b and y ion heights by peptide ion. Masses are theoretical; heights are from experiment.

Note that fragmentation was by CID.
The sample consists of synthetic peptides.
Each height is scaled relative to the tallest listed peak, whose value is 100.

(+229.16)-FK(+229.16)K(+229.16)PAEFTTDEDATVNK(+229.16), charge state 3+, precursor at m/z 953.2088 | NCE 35
[
927.04 (100) b(10)++
1049.08 (46) b(12)++
761.47 (38) y(5)
694.95 (29) b(6)++
1005.54 (29) y(7)
768.48 (22) b(7)++
991.56 (22) b(11)++
1084.60 (20) b(13)++
546.38 (18) b(3)++
869.53 (17) b(9)++
490.32 (16) y(2)
690.43 (14) y(4)
876.50 (14) y(6)
1184.65 (14) b(15)++
1135.12 (12) b(14)++
1241.68 (12) b(16)++
376.28 (11) y(1)
1469.73 (10) y(11)
1062.56 (9) y(15)++
630.43 (8) b(5)++
819.01 (8) b(8)++
734.50 (7) b(2)
1091.75 (7) b(3)
1120.57 (7) y(8)
1766.86 (7) y(14)
589.39 (6) y(3)
1221.62 (6) y(9)
1322.66 (6) y(10)
377.24 (3) b(1)
735.37 (3) y(11)++
835.41 (3) y(13)++
661.84 (2) y(10)++
799.89 (2) y(12)++
883.94 (2) y(14)++
1598.77 (2) y(12)
367.75 (1) b(2)++
594.91 (1) b(4)++
611.31 (1) y(9)++
]

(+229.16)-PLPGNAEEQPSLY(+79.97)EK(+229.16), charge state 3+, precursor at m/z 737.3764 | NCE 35
[
523.26 (100) y(6)++
1165.61 (50) b(9)
716.33 (40) y(9)++
1045.52 (24) y(6)
440.31 (18) b(2)
748.35 (18) y(3)
376.28 (15) y(1)
587.29 (12) y(7)++
908.50 (12) b(7)
505.32 (11) y(2)
1037.55 (11) b(8)
708.42 (8) b(5)
779.46 (8) b(6)
431.22 (7) y(4)++
948.46 (7) y(5)
651.81 (6) y(8)++
861.43 (6) y(4)
474.74 (4) y(5)++
885.91 (3) y(13)++
537.36 (2) b(3)
594.38 (2) b(4)
751.85 (2) y(10)++
808.87 (2) y(11)++
942.45 (1) y(14)++
1173.58 (1) y(7)
1349.69 (1) b(11)
]

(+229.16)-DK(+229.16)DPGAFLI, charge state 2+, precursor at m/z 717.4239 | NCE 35
[
651.88 (100) b(8)++
595.33 (78) b(7)++
817.48 (62) b(3)
617.37 (42) y(6)
521.80 (24) b(6)++
486.28 (12) b(5)++
345.20 (8) b(1)
1089.65 (7) y(8)
1042.59 (4) b(6)
457.77 (3) b(4)++
702.46 (2) b(2)
1189.66 (2) b(7)
]

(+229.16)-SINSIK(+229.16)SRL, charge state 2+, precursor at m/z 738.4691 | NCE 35
[
672.92 (100) b(8)++
1046.65 (20) y(7)
932.61 (10) y(6)
1159.74 (10) y(8)
317.20 (9) b(1)
544.33 (8) b(3)
631.36 (8) b(4)
430.29 (7) b(2)
732.49 (7) y(4)
551.36 (5) b(6)++
580.37 (5) y(8)++
845.58 (5) y(5)
523.83 (4) y(7)++
594.87 (4) b(7)++
1101.70 (4) b(6)
1188.74 (4) b(7)
375.24 (3) y(3)
744.45 (3) b(5)
288.20 (1) y(2)
466.81 (1) y(6)++
]

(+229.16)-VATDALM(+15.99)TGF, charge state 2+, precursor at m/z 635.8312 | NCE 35
[
947.51 (100) b(7)
800.47 (50) b(6)
324.16 (41) y(3)
471.19 (41) y(4)
400.28 (9) b(2)
501.32 (9) b(3)
584.27 (9) y(5)
687.39 (9) b(5)
223.11 (6) y(2)
329.24 (6) b(1)
616.35 (6) b(4)
1048.55 (6) b(8)
770.34 (3) y(7)
871.39 (3) y(8)
942.42 (3) y(9)
1105.58 (3) b(9)
]

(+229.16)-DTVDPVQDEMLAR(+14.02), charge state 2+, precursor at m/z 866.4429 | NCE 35
[
660.34 (100) b(4)
1072.55 (99) y(9)
633.34 (18) y(5)
856.46 (12) b(6)
1099.55 (10) b(8)
1187.57 (9) y(10)
345.20 (7) b(1)
1387.69 (7) y(12)
446.24 (6) b(2)
504.30 (5) y(4)
545.31 (5) b(3)
1543.75 (5) b(12)
1228.59 (4) b(9)
984.52 (3) b(7)
1359.63 (3) b(10)
694.35 (2) y(12)++
748.37 (2) y(6)
757.39 (2) b(5)
876.42 (2) y(7)
1286.64 (2) y(11)
1472.71 (2) b(11)
536.78 (1) y(9)++
975.49 (1) y(8)
]

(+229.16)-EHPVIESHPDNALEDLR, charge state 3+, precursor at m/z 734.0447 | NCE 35
[
956.97 (100) b(15)++
1042.52 (39) y(9)
288.20 (27) y(2)
934.52 (14) b(6)
685.85 (13) b(10)++
1021.55 (12) b(7)
496.27 (10) b(2)
716.39 (8) y(6)
778.39 (8) b(12)++
467.76 (7) b(6)++
692.39 (7) b(4)
579.81 (6) b(8)++
754.87 (6) y(13)++
830.44 (6) y(7)
899.45 (6) b(14)++
346.70 (5) b(4)++
403.23 (5) y(3)
633.81 (5) y(11)++
805.48 (5) b(5)
1158.61 (5) b(8)
852.93 (4) y(15)++
921.46 (4) y(16)++
415.72 (3) y(7)++
698.33 (3) y(12)++
945.46 (3) y(8)
1179.58 (3) y(10)
359.21 (2) b(1)
511.28 (2) b(7)++
521.76 (2) y(9)++
628.34 (2) b(9)++
645.36 (2) y(5)
742.87 (2) b(11)++
590.29 (1) y(10)++
1013.51 (1) b(16)++
1266.61 (1) y(11)
]

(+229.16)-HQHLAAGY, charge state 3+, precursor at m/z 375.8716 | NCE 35
[
472.77 (100) b(7)++
444.26 (36) b(6)++
182.08 (12) y(1)
408.74 (12) b(5)++
239.10 (8) y(2)
367.23 (3) b(1)
310.14 (2) y(3)
316.16 (2) y(6)++
316.68 (2) b(3)++
]

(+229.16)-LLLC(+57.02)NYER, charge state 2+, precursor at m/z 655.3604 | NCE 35
[
967.47 (100) y(7)
456.34 (75) b(2)
569.42 (72) b(3)
1135.60 (69) b(7)
854.38 (64) y(6)
343.25 (58) b(1)
843.50 (48) b(5)
741.30 (36) y(5)
729.45 (28) b(4)
1006.56 (27) b(6)
581.27 (13) y(4)
467.22 (10) y(3)
304.16 (4) y(2)
484.24 (2) y(7)++
]

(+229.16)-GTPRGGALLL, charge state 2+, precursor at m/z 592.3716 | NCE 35
[
526.82 (100) b(9)++
470.28 (38) b(8)++
796.50 (14) y(8)
939.56 (14) b(8)
486.33 (11) y(5)
388.24 (8) b(2)
245.19 (7) y(2)
413.74 (6) b(7)++
287.19 (4) b(1)
897.55 (4) y(9)
1052.64 (4) b(9)
641.39 (3) b(4)
350.23 (2) y(7)++
378.22 (2) b(6)++
543.35 (2) y(6)
826.47 (2) b(7)
358.27 (1) y(3)
429.31 (1) y(4)
]

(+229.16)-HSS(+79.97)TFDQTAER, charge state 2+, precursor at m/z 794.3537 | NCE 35
[
604.30 (100) y(5)
984.40 (48) b(6)
967.45 (41) y(8)
719.33 (38) y(6)
367.23 (26) b(1)
454.26 (13) b(2)
866.40 (13) y(7)
1413.59 (12) b(10)
722.31 (11) b(4)
869.38 (11) b(5)
707.30 (10) b(10)++
1221.48 (7) y(10)
1112.46 (6) b(7)
375.20 (5) y(3)
476.25 (5) y(4)
1134.45 (5) y(9)
556.73 (4) b(7)++
607.26 (4) b(8)++
621.26 (4) b(3)
360.17 (3) y(6)++
492.70 (3) b(6)++
302.66 (2) y(5)++
567.73 (2) y(9)++
611.24 (2) y(10)++
642.78 (2) b(9)++
1284.55 (2) b(9)
304.16 (1) y(2)
433.70 (1) y(7)++
]

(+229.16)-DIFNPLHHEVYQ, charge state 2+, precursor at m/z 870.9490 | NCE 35
[
797.91 (100) b(11)++
716.38 (65) b(10)++
666.85 (53) b(9)++
1066.59 (37) b(7)
929.53 (31) b(6)
719.39 (26) b(4)
602.33 (19) b(8)++
675.31 (19) y(5)
345.20 (14) b(1)
1022.51 (12) y(8)
812.37 (11) y(6)
533.80 (10) b(7)++
605.35 (7) b(3)
816.45 (7) b(5)
458.28 (5) b(2)
1136.55 (5) y(9)
1203.65 (5) b(8)
1396.70 (5) y(11)
698.85 (3) y(11)++
1283.62 (3) y(10)
511.76 (2) y(8)++
1332.69 (2) b(9)
1431.76 (2) b(10)
310.14 (1) y(2)
538.25 (1) y(4)
925.45 (1) y(7)
]

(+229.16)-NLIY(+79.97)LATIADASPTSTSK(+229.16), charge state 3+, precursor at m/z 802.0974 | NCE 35
[
849.49 (100) y(6)
376.28 (56) y(1)
597.31 (49) y(10)++
936.52 (43) y(7)
463.31 (31) y(2)
651.39 (28) y(4)
752.44 (25) y(5)
1007.56 (25) y(8)
917.96 (19) y(15)++
425.25 (18) y(6)++
997.53 (18) b(6)
926.49 (17) b(5)
564.36 (15) y(3)
653.86 (15) y(11)++
813.41 (15) b(4)
1122.58 (14) y(9)
1193.62 (14) y(10)
1211.66 (14) b(8)
739.90 (10) y(13)++
570.38 (8) b(3)
1031.04 (8) y(17)++
1098.58 (8) b(7)
1555.80 (8) b(12)
468.76 (7) y(7)++
504.28 (7) y(8)++
704.38 (7) y(12)++
1282.70 (7) b(9)
457.30 (6) b(2)
796.44 (6) y(14)++
1468.77 (6) b(11)
561.80 (4) y(9)++
974.50 (4) y(16)++
344.21 (3) b(1)
1397.73 (3) b(10)
1306.71 (1) y(11)
]